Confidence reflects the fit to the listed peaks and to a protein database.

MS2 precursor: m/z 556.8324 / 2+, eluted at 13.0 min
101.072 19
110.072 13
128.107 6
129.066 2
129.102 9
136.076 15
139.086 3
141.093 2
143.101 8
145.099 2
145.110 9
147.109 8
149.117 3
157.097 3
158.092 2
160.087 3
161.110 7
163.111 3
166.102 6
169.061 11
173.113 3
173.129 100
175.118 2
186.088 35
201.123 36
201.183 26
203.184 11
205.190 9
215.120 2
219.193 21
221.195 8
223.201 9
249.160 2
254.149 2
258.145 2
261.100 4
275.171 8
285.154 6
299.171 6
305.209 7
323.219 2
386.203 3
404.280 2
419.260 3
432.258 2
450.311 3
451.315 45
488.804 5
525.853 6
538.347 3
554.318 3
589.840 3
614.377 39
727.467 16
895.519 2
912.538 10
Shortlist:
1) TVGQLYK(itraq8), probability 0.95
Modified residues: an iTRAQ 8-plex tag on K7 | Elemental formula: C44[13C]7H85N12[15N]O14 | Precursor mass error: -3.7 ppm | Cleavages seen: 5 of 6 | Order taken from the database: T1-V2
Matched peaks: 173.129 is a2, 451.315 is y1, 614.377 is y2, 201.123 is b2, 186.088 is int(GQ), 101.072 is Q immonium, 727.467 is y3, 136.076 is Y immonium, 912.538 is y5, 129.102 is int(VG-CO), 305.209 is intact tag, 285.154 is int(VGQ), 299.171 is int(GQL), 386.203 is b4, 157.097 is int(VG), 158.092 is int(GQ-CO), 895.519 is y5-NH3, 258.145 is b3

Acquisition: Protease used: trypsin. The measurements were made on Q Exactive.